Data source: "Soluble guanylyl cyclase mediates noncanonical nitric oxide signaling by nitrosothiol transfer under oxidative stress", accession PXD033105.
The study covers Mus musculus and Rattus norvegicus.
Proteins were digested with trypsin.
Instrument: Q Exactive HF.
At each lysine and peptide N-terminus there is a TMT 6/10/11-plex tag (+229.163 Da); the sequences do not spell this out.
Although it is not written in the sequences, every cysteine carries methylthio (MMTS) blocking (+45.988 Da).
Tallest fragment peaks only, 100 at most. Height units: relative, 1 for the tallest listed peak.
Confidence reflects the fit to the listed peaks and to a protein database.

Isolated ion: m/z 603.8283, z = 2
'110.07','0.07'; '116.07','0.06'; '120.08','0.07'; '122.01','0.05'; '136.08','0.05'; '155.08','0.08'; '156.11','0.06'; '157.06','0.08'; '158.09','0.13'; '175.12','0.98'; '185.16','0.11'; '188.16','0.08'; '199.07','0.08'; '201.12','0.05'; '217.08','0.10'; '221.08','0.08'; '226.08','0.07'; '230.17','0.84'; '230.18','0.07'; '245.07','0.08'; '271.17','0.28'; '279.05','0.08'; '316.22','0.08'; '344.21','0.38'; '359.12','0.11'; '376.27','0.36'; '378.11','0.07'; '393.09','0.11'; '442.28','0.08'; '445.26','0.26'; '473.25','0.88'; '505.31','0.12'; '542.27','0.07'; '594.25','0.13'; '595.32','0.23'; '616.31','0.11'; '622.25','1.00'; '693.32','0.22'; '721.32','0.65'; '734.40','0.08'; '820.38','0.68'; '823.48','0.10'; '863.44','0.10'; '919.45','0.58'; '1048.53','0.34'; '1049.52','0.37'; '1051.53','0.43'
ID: NECVVVIR
Reliability: secure, 99%
Modifications: only the fixed ones
Chemical formula: C48[13C]4H92N13[15N]O14S2
Calculated mass: 1205.6463 Da
Error: -3.6 ppm
Explained intensity: 69%
Cleavages seen: 7 of 7
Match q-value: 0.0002
Order not fixed by the main ion series: none
What each peak is: y1-17 at 158.09, y1 at 175.12, cleaved tag at 230.17, y2-17 at 271.17, internal EC at 279.05, a1 at 316.22, b1 at 344.21, internal ECV at 378.11, a2 at 445.26, b2 at 473.25, a3 at 594.25, prec-17(2+) at 595.32, b3 at 622.25, a4 at 693.32, b4 at 721.32, y6 at 734.40, b5 at 820.38, y7 at 863.44, b6 at 919.45